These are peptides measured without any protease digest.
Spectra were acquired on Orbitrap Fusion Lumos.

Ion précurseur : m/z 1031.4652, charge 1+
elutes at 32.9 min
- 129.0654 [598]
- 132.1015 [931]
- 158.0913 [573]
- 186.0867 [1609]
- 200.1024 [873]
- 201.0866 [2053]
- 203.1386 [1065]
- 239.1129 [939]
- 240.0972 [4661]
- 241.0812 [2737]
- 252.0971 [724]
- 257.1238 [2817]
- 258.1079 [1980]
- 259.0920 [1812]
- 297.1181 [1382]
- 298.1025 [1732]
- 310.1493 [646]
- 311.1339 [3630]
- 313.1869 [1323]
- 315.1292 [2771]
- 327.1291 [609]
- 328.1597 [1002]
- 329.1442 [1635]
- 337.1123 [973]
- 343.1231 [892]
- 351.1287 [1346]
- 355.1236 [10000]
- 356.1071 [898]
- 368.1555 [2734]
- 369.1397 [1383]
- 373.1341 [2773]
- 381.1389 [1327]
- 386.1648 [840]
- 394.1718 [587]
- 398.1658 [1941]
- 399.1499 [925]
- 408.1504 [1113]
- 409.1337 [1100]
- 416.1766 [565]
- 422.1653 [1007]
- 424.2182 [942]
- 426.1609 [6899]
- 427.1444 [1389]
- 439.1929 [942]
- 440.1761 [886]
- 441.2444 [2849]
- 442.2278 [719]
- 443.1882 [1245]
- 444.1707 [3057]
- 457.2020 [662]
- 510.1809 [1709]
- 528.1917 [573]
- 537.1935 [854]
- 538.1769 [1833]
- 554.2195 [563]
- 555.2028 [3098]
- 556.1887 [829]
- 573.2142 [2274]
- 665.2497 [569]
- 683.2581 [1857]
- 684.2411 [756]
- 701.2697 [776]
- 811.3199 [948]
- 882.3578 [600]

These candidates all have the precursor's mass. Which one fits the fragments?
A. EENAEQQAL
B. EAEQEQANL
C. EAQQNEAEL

Final answer: A, EENAEQQAL.

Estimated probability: 99%
Annotated peaks: y1 = 132.10 | y2 = 203.14 | b2 = 259.09 | b3 = 373.13 | b4 = 444.17 | b5 = 573.21 | b6 = 701.27 | y3-H2O = 313.19 | y4-H2O = 441.24 | y4-NH3 = 442.23 | b4-H2O = 426.16 | b4-NH3 = 427.14 | b5-H2O = 555.20 | b5-NH3 = 556.19 | b6-H2O = 683.26 | b6-NH3 = 684.24 | b7-H2O = 811.32 | b8-H2O = 882.36 | a4 = 416.18 | internal-ENA-H2O = 297.12 | internal-AEQ-H2O = 311.13 | internal-ENA = 315.13 | internal-QQA = 328.16 | internal-AEQ = 329.14 | internal-EQQ-H2O = 368.16 | internal-EQQ = 386.16 | internal-NAEQ = 443.19 | internal-AEQQ = 457.20